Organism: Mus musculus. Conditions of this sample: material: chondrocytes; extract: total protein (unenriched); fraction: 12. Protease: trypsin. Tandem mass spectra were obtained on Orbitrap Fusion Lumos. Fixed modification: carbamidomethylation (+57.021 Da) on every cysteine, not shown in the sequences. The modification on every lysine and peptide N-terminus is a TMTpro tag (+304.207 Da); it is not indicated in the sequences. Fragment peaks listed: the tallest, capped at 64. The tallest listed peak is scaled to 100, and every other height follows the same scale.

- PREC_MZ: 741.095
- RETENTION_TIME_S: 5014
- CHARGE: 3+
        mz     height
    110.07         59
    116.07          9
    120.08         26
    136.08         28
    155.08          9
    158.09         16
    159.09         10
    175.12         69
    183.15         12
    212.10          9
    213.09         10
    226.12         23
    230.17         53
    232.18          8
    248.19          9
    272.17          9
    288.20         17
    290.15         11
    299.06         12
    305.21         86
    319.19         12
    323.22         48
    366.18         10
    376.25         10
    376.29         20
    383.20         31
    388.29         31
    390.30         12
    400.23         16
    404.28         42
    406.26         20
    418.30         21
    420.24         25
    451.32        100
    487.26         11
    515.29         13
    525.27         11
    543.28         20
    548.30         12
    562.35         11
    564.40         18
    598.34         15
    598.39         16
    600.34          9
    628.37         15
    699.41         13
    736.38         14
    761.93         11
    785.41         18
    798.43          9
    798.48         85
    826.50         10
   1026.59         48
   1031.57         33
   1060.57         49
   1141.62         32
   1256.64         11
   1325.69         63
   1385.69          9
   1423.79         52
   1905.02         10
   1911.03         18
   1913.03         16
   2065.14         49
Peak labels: 158.09 [y(1)-NH3], 175.12 [y(1)], 305.21 [cleaved tag], 376.29 [a(1)], 383.20 [y(3)-NH3], 400.23 [y(3)], 404.28 [b(1)], 487.26 [y(4)], 598.34 [b(5)^2], 600.34 [y(5)], 699.41 [y(6)], 761.93 [b(8)^2], 798.48 [y(7)], 1026.59 [y(9)], 1141.62 [y(10)], 1256.64 [y(11)], 1385.69 [y(12)], 1423.79 [b(7)]
Shortlist:
- VKEDDLDVVLSPQR, probability 99%
Mods: only the fixed ones
Formula: C85[13C]14H167N21[15N]4O31
Monoisotopic mass: 2220.2611 Da
Bond coverage: 11 of 13
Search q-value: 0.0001
From protein: Eukaryotic translation initiation factor 4E transporter (Eif4enif1, Q9EST3)
Neutral mass: 2220.263 Da
Residues whose order the peaks leave open: L6-D7, P12-Q13